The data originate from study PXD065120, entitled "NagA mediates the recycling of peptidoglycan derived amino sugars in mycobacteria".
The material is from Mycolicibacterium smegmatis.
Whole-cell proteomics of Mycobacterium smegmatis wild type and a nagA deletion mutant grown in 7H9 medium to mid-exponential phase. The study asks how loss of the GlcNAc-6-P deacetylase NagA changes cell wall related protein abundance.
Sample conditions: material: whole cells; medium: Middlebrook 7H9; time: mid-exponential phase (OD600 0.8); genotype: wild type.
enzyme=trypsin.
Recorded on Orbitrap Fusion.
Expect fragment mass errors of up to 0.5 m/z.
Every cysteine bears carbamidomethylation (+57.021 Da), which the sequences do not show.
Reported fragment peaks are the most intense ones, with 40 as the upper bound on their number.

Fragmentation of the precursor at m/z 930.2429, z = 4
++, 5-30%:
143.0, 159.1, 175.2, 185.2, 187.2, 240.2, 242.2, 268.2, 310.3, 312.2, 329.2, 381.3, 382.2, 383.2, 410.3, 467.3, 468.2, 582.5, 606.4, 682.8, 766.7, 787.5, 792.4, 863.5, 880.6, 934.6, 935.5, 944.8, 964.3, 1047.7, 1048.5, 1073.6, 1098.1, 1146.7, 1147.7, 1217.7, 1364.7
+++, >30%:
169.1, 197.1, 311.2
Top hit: AAVSVPVIASGGAGAVEHFAPAVQAGADAVLAASVFHFR (confidence 90%)
Modifications: none; Explained intensity: 53%; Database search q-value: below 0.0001; From protein: Imidazole glycerol phosphate synthase subunit HisF (hisF, A0QX87); Position in protein: 204-242; Species: Mycolicibacterium smegmatis; Measured neutral mass: 3716.942 Da; Order not shown by the fragments: V5-H18, F19-A20, P21-Q24, A25-D28, L31-A32, S34-V35, F36-F38
Annotated peaks: b2 (143.0), y1 (175.2), b3 (242.2), b4-H2O (311.2), b4 (329.2), b5-H2O (410.3), y4 (606.4), y15^2 (766.7), b18^2 (787.5), y6 (792.4), y7 (863.5), y8 or b11-H2O (934.6), y19^2 (964.3), y9 (1047.7), y9 M+1 (1048.5), y10 (1146.7), y10 M+1 (1147.7), y11 (1217.7)